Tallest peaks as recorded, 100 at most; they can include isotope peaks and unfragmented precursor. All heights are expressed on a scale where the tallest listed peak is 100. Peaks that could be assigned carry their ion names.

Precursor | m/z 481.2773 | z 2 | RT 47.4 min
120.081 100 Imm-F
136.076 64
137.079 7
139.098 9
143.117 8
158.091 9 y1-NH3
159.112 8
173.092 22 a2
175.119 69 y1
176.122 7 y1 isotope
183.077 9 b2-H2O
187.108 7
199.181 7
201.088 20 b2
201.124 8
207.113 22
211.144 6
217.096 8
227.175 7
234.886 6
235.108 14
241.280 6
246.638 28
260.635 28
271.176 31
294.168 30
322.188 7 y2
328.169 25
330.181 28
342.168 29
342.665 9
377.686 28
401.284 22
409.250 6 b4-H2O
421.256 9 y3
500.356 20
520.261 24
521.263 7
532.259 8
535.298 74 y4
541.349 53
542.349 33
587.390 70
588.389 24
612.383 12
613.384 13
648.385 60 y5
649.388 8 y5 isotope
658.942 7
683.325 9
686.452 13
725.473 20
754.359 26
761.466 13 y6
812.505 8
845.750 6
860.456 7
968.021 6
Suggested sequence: EALLNVFR
P(correct): 0.99
Modifications: none | Formula: C44H72N12O12 | From protein: Succinate dehydrogenase subunit 5, mitochondrial (SDH5, Q0JDA2) | Position in protein: 116-123 | Species: Oryza sativa | Precursor neutral mass: 960.540 Da | Stretches of unproven order: E1-A2

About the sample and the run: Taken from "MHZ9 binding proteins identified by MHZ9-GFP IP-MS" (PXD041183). Sample species: Oryza sativa. Seedlings treated with ethylene, proteins extracted in NP-40 IP buffer, GFP-Trap bead immunoprecipitation, elution in SDS loading buffer; LC-MS/MS on a Q Exactive. Conditions of this sample: material: etiolated seedlings; treatment: ethylene; dose: 10 μL/L; time: 8 h ethylene, 2-day-old seedlings; extract: GFP-Trap immunoprecipitation. Protein digestion was performed with trypsin. MS used: Q Exactive.